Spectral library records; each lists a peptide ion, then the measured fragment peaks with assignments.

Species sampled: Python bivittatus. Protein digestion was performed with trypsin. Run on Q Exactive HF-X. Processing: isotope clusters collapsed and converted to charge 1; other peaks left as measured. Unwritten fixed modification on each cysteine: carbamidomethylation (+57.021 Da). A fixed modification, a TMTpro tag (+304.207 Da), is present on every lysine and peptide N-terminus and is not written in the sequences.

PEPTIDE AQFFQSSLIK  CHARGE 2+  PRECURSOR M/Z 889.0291
(110.072 54)
(120.081 242) "imm(F)"
(136.076 56)
(175.119 40)
(179.170 32)
(230.170 240)
(232.177 46)
(233.180 93)
(276.135 57) "int QF"
(305.215 176) "tag ion"
(323.225 151)
(348.257 82) "a1"
(374.241 27)
(376.252 316) "b1"
(388.289 54)
(451.320 557) "y1"
(465.245 152)
(476.316 37) "a2"
(504.311 272) "b2"
(534.357 33)
(564.405 228) "y2"
(623.384 86) "a3"
(643.414 27)
(645.426 50)
(651.379 257) "b3"
(677.489 109) "y3"
(691.340 56)
(708.382 39)
(764.521 139) "y4"
(770.453 60) "a4"
(774.378 112)
(792.389 115)
(798.448 234) "b4"
(815.474 40)
(851.553 225) "y5"
(898.510 38) "a5"
(905.472 70)
(926.507 218) "b5"
(962.586 37) "y6-NH3"
(979.612 106) "y6"
(995.529 26) "b6-H2O"
(1013.538 125) "b6"
(1052.541 29)
(1072.572 37) "a7"
(1082.560 100) "b7-H2O"
(1100.571 151) "b7"
(1126.682 121) "y7"
(1171.624 33)
(1185.660 45) "a8"
(1195.642 118) "b8-H2O"
(1213.656 156) "b8"
(1273.750 87) "y8"
(1326.739 189) "b9"
(1384.779 29) "y9-NH3"
(1401.810 71) "y9"
(1472.847 47)
(1544.879 27)
(1547.892 50)
(1598.894 59)
(1602.910 74)
(1615.915 368)
(1620.931 782)
(1759.031 95)
(1777.052 1000) "precursor"
Confidence in the match: very strong, 99%